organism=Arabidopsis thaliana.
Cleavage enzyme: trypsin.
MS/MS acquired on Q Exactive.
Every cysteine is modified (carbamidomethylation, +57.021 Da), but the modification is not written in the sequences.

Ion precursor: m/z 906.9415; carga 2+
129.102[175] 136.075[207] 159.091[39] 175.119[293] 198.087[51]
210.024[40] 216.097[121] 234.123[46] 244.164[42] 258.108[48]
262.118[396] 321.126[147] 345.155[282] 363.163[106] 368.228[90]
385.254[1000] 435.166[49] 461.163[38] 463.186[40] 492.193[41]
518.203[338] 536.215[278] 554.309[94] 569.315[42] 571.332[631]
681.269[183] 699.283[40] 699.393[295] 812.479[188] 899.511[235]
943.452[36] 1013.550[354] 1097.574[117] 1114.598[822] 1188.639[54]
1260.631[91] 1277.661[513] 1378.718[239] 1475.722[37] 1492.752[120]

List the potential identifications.
(+42.01)-MFNTYTNSLQWPIR
Match probability: 99%

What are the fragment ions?
immonium Y 136.08
immonium W 159.09
y1 175.12
int NT-H2O 198.09
int NT 216.10
int FN-CO 234.12
int FN 262.12
b2 321.13
int FNT-H2O 345.16
int FNT 363.16
y3-NH3 368.23
y3 385.25
b3 435.17
b4-H2O 518.20
b4 536.22
y4-NH3 554.31
y4 571.33
b5-H2O 681.27
b5 699.28
y5 699.39
y6 812.48
y7 899.51
y8 1013.55
y9-NH3 1097.57
y9 1114.60
y10-NH3 1260.63
y10 1277.66
y11 1378.72
y12-NH3 1475.72
y12 1492.75

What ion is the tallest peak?
m/z 385.254 corresponds to y3, i.e. the last 3 residues (PIR), charge 1+.

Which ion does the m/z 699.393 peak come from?
m/z 699.393 is y5: the last 5 residues (QWPIR), charge 1+.

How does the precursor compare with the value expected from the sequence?
Taking 906.9405 as the calculated m/z, the error equals +1.1 ppm.